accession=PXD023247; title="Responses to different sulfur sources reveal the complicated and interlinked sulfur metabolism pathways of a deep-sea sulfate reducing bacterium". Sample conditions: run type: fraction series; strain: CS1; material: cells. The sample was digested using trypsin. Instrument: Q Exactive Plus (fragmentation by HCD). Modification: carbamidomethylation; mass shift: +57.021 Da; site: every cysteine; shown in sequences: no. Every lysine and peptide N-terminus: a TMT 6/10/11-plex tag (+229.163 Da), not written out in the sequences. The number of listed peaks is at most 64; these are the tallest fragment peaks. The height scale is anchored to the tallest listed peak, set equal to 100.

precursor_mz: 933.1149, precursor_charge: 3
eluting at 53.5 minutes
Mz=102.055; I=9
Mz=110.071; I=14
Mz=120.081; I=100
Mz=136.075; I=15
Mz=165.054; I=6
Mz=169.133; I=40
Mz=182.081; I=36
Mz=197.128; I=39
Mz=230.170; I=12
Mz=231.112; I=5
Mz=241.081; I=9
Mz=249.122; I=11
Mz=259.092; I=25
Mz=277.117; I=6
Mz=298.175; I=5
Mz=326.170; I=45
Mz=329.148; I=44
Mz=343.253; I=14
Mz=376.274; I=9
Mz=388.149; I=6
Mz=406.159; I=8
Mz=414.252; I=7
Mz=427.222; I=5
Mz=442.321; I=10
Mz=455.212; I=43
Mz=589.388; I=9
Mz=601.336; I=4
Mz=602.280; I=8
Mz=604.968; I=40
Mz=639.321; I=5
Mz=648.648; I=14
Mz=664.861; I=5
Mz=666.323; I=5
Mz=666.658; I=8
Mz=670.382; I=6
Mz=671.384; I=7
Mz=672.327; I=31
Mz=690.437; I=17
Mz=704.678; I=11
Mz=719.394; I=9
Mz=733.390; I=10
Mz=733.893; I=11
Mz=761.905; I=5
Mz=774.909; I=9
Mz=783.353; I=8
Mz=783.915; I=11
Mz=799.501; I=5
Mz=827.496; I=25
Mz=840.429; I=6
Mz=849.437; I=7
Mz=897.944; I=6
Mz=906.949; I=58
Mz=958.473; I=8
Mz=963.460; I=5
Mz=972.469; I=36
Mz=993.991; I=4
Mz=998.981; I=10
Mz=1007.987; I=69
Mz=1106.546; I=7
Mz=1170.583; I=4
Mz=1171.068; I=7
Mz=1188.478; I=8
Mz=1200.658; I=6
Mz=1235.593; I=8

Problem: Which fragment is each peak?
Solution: 102.06 = immonium E, 110.07 = immonium H, 120.08 = immonium F, 136.08 = immonium Y, 169.13 = int PV-CO, 182.08 = y1, 197.13 = int PV, 230.17 = tag ion, 231.11 = int FT-H2O, 241.08 = int EE-H2O, 249.12 = int FT, 259.09 = int EE, 277.12 = int FE, 326.17 = int PVE, 329.15 = y2, 343.25 = b1, 388.15 = int EEF-H2O, 406.16 = int EEF, 414.25 = b5^2+, 442.32 = b2, 455.21 = int PVEE, 589.39 = b3, 602.28 = int PVEEF, 664.86 = b10^2+, 690.44 = b4, 733.39 = b11^2+, 733.89 = b11^2+ M+1, 774.91 = b12-H2O^2+, 783.35 = y6, 783.92 = b12^2+, 799.50 = a5, 827.50 = b5, 840.43 = b13-H2O^2+, 849.44 = b13^2+, 897.94 = b14-H2O^2+, 906.95 = b14^2+, 963.46 = b15-H2O^2+, 972.47 = b15^2+, 998.98 = b16-H2O^2+, 1007.99 = b16^2+, 1200.66 = b8

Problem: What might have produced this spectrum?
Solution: LVFTHPFEAGHTMDMAPVEEFY 99%

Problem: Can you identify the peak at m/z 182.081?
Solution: The identity of the m/z 182.081 peak is y1: the last residue (Y), charge 1+.

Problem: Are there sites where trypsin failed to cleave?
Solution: Count: 0.